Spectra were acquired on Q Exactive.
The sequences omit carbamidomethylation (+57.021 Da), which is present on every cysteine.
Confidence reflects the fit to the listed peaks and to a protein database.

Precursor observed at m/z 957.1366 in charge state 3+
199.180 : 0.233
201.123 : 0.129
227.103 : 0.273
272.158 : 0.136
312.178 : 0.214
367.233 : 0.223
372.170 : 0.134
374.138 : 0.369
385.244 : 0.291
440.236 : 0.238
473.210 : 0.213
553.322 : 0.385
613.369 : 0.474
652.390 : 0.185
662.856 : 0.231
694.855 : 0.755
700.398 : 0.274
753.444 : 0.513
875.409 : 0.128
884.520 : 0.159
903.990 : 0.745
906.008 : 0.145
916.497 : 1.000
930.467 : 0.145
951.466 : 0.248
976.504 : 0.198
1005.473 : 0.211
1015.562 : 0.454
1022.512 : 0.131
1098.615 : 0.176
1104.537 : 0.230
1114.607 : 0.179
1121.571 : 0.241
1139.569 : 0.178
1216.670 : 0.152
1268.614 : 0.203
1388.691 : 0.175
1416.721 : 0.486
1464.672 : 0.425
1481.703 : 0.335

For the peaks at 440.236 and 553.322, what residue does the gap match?
The gap amounts to 113.086; the matching residue is leucine or isoleucine (L/I) at residue mass 113.084.

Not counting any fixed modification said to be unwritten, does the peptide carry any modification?
Yes, modified as follows: oxidation on M17.

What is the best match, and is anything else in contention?
QGWTVLHEAVSTGDPEM(ox)VYTVLQHR (near certain)

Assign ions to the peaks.
y2 +HR 312.178; y3 +Q 440.236; y4 +L 553.322; y5 +V 652.390; y6 +T 753.444; y7 +Y 916.497; y8 +V 1015.562; y11 +PEM(ox) 1388.691; y11 2+ 694.855; b3 +QGW 372.170; b4 +T 473.210; b8 951.466; b9 +A 1022.512; b10 +V 1121.571; b14 1481.703; y9-CH4SO 1098.615; y11-CH4SO 2+ 662.856; b9-NH3 1005.473; b10-NH3 1104.537; b14-NH3 1464.672; internal TV 201.123; internal PE 227.103; internal PEM(ox) 374.138

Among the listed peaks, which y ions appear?
y2, y3, y4, y5, y6, y7, y8 and y11.

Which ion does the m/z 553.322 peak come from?
m/z 553.322: y4, the last 4 residues (LQHR), charge 1+.